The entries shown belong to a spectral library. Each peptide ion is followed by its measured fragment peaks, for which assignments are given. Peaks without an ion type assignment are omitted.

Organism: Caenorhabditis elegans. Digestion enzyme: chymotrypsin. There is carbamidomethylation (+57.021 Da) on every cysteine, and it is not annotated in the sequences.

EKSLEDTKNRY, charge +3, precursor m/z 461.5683
136.0759   10 <imm(Y)>; 173.1287   74 <int SL-28>; 182.0814   5 <y1>; 201.1237   28 <int SL>; 215.1395   4 <int LE-28>; 227.0667   3 <int ED-18>; 230.1503   7 <a2>; 240.1346   34 <b2-18>
243.1342   4 <int LE>; 245.0771   4 <int ED>; 258.1454   4 <b2>; 271.1522   4 <int NR>; 327.1672   13 <b3-18>; 330.1662   4 <int SLE>; 338.1830   7 <y2>; 345.1774   3 <b3>
358.1614   3 <int LED>; 435.2000   8 <y3-17>; 440.2511   7 <b4-18>; 452.2260   100 <y3>; 563.2944   13 <y4-17>; 569.2928   3 <b5-18>; 580.3212   53 <y4>; 663.3588   10 <y5-18>
681.3694   84 <y5>; 684.3209   7 <b6-18>; 778.3849   6 <y6-18>; 796.3964   46 <y6>; 907.4278   9 <y7-18>; 925.4381   57 <y7>; 1038.5240   12 <y8>; 1107.5446   6 <y9-18>
1125.5591   31 <y9>; 1201.6250   4 <b10>; 1253.6504   3 <y10>
Conf.: 99%

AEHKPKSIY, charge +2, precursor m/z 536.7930
102.0551   13 <imm(E)>; 110.0714   100 <imm(H)>; 136.0758   37 <imm(Y)>; 173.0923   62 <a2>; 182.0813   58 <y1>; 201.0873   25 <b2>; 295.1639   12 <y2>; 313.1882   17 <int PKS>
320.1364   45 <b3-18>; 338.1463   90 <b3>; 346.1970   10 <b6(2+)>; 354.2509   10 <int KPK>; 389.7143   17 <b7(2+)>; 426.2719   39 <int PKSI>; 446.2564   50 <b8(2+)>; 466.2412   54 <b4>
491.3108   10 <int HKPK>; 510.2924   13 <y4>; 607.3466   93 <y5>; 735.4413   47 <y6>; 778.4221   15 <b7>; 855.4666   10 <y7-17>; 872.5026   85 <y7>
Conf.: 99%

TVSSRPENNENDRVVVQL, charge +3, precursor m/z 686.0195
173.1288   100 <a2>; 201.1237   18 <b2>; 228.1347   8 <int VQ>; 242.1503   33 <y2-18>; 260.1609   9 <y2>; 331.1730   7 <int SSR>; 531.2900   9 <b5>; 713.4686   6 <y6>
757.3815   5 <b7>; 840.4102   3 <b15-18(2+)>; 871.4282   4 <b8>; 875.9462   4 <y15-18(2+)>; 925.5107   3 <y8-17>; 942.5361   10 <y8>; 985.4693   4 <b9>; 1114.5128   5 <b10>
1343.5807   14 <b12>; 1499.6876   37 <b13>; 1525.7576   7 <y13>; 1669.8267   53 <a15>; 1680.8071   9 <b15-17>; 1697.8275   72 <b15>; 1751.8739   10 <y15-17>; 1768.8961   74 <y15>
1779.8727   6 <b16-17>; 1796.8923   49 <b16>; 1838.9033   38 <y16-17>; 1855.9259   94 <y16>; 1896.9534   24 <a17>; 1907.9315   3 <b17-17>; 1924.9462   27 <b17>; 1954.9954   3 <y17>
Conf.: 99%